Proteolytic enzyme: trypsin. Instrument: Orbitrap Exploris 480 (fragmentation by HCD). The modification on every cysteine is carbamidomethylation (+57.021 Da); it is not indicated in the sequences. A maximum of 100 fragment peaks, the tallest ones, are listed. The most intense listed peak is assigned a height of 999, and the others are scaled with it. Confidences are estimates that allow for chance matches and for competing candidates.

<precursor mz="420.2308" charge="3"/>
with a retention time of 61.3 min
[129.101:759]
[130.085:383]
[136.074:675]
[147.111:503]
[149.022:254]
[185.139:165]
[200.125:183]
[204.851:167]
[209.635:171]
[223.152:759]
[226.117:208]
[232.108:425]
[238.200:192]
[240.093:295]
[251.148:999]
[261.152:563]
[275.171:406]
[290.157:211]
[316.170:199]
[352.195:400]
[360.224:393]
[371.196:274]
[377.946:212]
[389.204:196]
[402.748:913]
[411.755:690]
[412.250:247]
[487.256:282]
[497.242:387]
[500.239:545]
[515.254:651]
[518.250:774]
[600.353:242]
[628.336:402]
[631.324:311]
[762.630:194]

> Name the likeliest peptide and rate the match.
HITYLIEQNK (prob. 99%)

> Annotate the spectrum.
129.101 [y1-H2O] | 130.085 [y1-NH3] | 136.074 [Y immonium] | 147.111 [y1] | 223.152 [a2] | 251.148 [b2] | 261.152 [y2] | 316.170 [y5^2] | 352.195 [b3] | 371.196 [y3-H2O] | 497.242 [b4-H2O] | 500.239 [y4-H2O] | 515.254 [b4] | 518.250 [y4] | 628.336 [b5]